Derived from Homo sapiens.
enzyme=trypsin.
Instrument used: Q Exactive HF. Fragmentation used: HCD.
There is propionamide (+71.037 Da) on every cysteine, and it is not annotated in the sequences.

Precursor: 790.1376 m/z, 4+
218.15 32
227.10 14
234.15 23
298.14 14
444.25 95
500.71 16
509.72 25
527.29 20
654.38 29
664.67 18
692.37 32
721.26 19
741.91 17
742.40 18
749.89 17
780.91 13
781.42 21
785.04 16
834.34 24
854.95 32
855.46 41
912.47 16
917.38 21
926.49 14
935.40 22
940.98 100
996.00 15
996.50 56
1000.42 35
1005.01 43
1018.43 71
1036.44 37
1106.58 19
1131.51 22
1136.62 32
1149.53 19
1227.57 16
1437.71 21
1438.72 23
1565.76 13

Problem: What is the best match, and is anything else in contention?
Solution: SFSM[+15.9949]HDLTTIQGDEPVGQRPYQPLPEAK
Confidence in the match: very strong

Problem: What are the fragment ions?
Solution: y2+ (218.15); internal EP (227.10); internal PEA (298.14); y4+ (444.25); b9-H2O++ (509.72); y14+++ (527.29); y6+ (654.38); y12++ (692.37); b6+ (721.26); y13++ (741.91); y13++ isotope (742.40); b7+ (834.34); y15++ (854.95); y15++ isotope (855.46); y16++ (912.47); b8-H2O+ (917.38); b8+ (935.40); y17++ (940.98); y18-H2O++ (996.00); y18-NH3++ (996.50); y18++ (1005.01); b9-H2O+ (1018.43); b9+ (1036.44); b10-H2O+ (1131.51); b10+ (1149.53)

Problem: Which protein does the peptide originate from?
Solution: Receptor expression-enhancing protein 3 (REEP3, Q6NUK4), residues 150 to 177.

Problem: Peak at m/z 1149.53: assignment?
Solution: The peak at m/z 1149.53 is b10+: the first 10 residues (SFSMHDLTTI), charge 1+.